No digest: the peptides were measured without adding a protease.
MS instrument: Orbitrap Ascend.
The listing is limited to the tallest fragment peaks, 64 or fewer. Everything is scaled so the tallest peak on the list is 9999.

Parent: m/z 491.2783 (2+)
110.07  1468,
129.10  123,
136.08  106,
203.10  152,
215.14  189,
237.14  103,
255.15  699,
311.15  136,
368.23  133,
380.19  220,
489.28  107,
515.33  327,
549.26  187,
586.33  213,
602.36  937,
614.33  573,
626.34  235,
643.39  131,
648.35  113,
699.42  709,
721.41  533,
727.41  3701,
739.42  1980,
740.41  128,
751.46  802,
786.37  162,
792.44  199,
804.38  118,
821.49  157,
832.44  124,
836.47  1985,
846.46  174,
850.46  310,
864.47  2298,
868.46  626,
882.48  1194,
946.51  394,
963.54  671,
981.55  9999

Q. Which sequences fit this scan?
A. TEGRAVLHV
Match confidence: secure, 98%

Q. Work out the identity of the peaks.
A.
110.07  Imm-H
203.10  a(2)+
237.14  y(2)-H2O+
255.15  y(2)+
368.23  y(3)+
586.33  a(6)+
614.33  b(6)+
699.42  a(7)+
727.41  b(7)+
751.46  y(7)+
836.47  a(8)+
846.46  b(8)-H2O+
864.47  b(8)+
981.55  precursor+

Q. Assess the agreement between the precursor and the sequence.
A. The m/z calculates to 491.2774, so the error is +1.7 ppm.

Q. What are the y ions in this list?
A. y2, y3 and y7.